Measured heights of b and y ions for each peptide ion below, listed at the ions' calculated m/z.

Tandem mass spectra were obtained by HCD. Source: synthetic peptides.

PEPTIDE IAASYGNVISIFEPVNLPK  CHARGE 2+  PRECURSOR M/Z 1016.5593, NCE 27
-----
147.113 | 85 [y(1)]
185.128 | 130 [b(2)]
244.166 | 533 [y(2)]
256.166 | 83 [b(3)]
343.198 | 113 [b(4)]
357.250 | 120 [y(3)]
471.293 | 111 [y(4)]
506.261 | 127 [b(5)]
667.414 | 739 [y(6)]
677.325 | 96 [b(7)]
776.394 | 476 [b(8)]
796.456 | 240 [y(7)]
889.478 | 311 [b(9)]
924.499 | 101 [y(17)^2]
943.525 | 646 [y(8)]
976.510 | 88 [b(10)]
1056.609 | 261 [y(9)]
1089.594 | 72 [b(11)]
1143.641 | 999 [y(10)]
1236.662 | 63 [b(12)]
1256.725 | 966 [y(11)]
1355.793 | 200 [y(12)]
1365.705 | 74 [b(13)]
1469.836 | 168 [y(13)]
1526.858 | 314 [y(14)]
1689.921 | 69 [y(15)]
-----

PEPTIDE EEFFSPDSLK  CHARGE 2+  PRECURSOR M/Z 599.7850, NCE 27
-----
147.113 | 40 [y(1)]
259.092 | 373 [b(2)]
260.197 | 22 [y(2)]
280.158 | 13 [y(5)^2]
323.674 | 9 [y(6)^2]
347.229 | 76 [y(3)]
397.208 | 33 [y(7)^2]
406.161 | 83 [b(3)]
462.256 | 48 [y(4)]
470.742 | 76 [y(8)^2]
553.229 | 6 [b(4)]
559.309 | 623 [y(5)]
640.261 | 6 [b(5)]
646.341 | 999 [y(6)]
793.409 | 479 [y(7)]
940.477 | 360 [y(8)]
1069.520 | 10 [y(9)]
-----

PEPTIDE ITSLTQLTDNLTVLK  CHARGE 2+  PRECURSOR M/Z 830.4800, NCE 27
-----
147.113 | 154 [y(1)]
215.139 | 344 [b(2)]
260.197 | 380 [y(2)]
302.171 | 295 [b(3)]
359.265 | 172 [y(3)]
415.255 | 120 [b(4)]
460.313 | 244 [y(4)]
516.303 | 144 [b(5)]
572.832 | 36 [y(10)^2]
573.397 | 55 [y(5)]
623.356 | 112 [y(11)^2]
644.361 | 208 [b(6)]
679.898 | 31 [y(12)^2]
687.440 | 128 [y(6)]
723.414 | 75 [y(13)^2]
757.445 | 136 [b(7)]
773.938 | 58 [y(14)^2]
802.467 | 277 [y(7)]
858.493 | 18 [b(8)]
903.515 | 999 [y(8)]
973.520 | 14 [b(9)]
1016.599 | 731 [y(9)]
1087.563 | 79 [b(10)]
1144.657 | 485 [y(10)]
1200.647 | 42 [b(11)]
1245.705 | 706 [y(11)]
1301.695 | 10 [b(12)]
1358.789 | 92 [y(12)]
1400.763 | 16 [b(13)]
1445.821 | 193 [y(13)]
1513.847 | 12 [b(14)]
1546.869 | 23 [y(14)]
-----

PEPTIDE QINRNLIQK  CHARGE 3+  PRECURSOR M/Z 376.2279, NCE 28
-----
147.113 | 999 [y(1)]
194.631 | 30 [y(3)^2]
242.150 | 409 [b(2)]
251.173 | 60 [y(4)^2]
275.171 | 630 [y(2)]
313.672 | 29 [b(5)^2]
386.245 | 180 [y(6)^2]
388.255 | 839 [y(3)]
426.756 | 135 [b(7)^2]
443.267 | 968 [y(7)^2]
490.785 | 336 [b(8)^2]
499.809 | 416 [y(8)^2]
501.340 | 148 [y(4)]
512.294 | 126 [b(4)]
615.382 | 70 [y(5)]
626.337 | 132 [b(5)]
739.421 | 391 [b(6)]
852.505 | 127 [b(7)]
-----

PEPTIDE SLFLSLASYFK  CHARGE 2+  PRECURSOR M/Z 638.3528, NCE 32
-----
147.113 | 118 [y(1)]
201.123 | 612 [b(2)]
294.181 | 162 [y(2)]
348.192 | 447 [b(3)]
457.245 | 121 [y(3)]
461.276 | 28 [b(4)]
544.277 | 245 [y(4)]
548.308 | 14 [b(5)]
615.314 | 278 [y(5)]
728.398 | 214 [y(6)]
815.430 | 999 [y(7)]
928.514 | 515 [y(8)]
1075.582 | 559 [y(9)]
1188.666 | 14 [y(10)]
-----

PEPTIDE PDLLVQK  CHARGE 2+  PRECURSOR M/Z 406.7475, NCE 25
-----
147.113 | 309 [y(1)]
213.087 | 677 [b(2)]
275.171 | 252 [y(2)]
326.171 | 422 [b(3)]
374.240 | 298 [y(3)]
439.255 | 340 [b(4)]
487.324 | 308 [y(4)]
538.324 | 206 [b(5)]
600.408 | 667 [y(5)]
666.382 | 61 [b(6)]
715.435 | 999 [y(6)]
-----

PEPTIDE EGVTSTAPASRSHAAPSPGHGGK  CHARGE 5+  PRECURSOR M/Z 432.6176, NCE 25
-----
147.113 | 17 [y(1)]
187.071 | 70 [b(2)]
199.611 | 21 [y(4)^2]
204.134 | 13 [y(2)]
246.129 | 15 [y(8)^3]
261.156 | 39 [y(3)]
276.648 | 78 [y(6)^2]
286.140 | 31 [b(3)]
368.184 | 32 [y(12)^3]
368.690 | 341 [y(8)^2]
387.187 | 26 [b(4)]
398.215 | 31 [y(4)]
404.209 | 53 [y(9)^2]
439.728 | 72 [y(10)^2]
449.229 | 48 [y(14)^3]
455.236 | 20 [y(5)]
472.908 | 46 [y(15)^3]
505.259 | 999 [y(16)^3]
528.938 | 220 [y(17)^3]
529.267 | 221 [b(11)^2]
551.773 | 24 [y(12)^2]
552.289 | 186 [y(6)]
562.620 | 117 [y(18)^3]
575.267 | 24 [b(6)]
591.631 | 70 [y(19)^3]
639.321 | 44 [y(7)]
708.858 | 45 [y(15)^2]
736.374 | 238 [y(8)]
757.385 | 130 [y(16)^2]
792.903 | 29 [y(17)^2]
807.411 | 27 [y(9)]
-----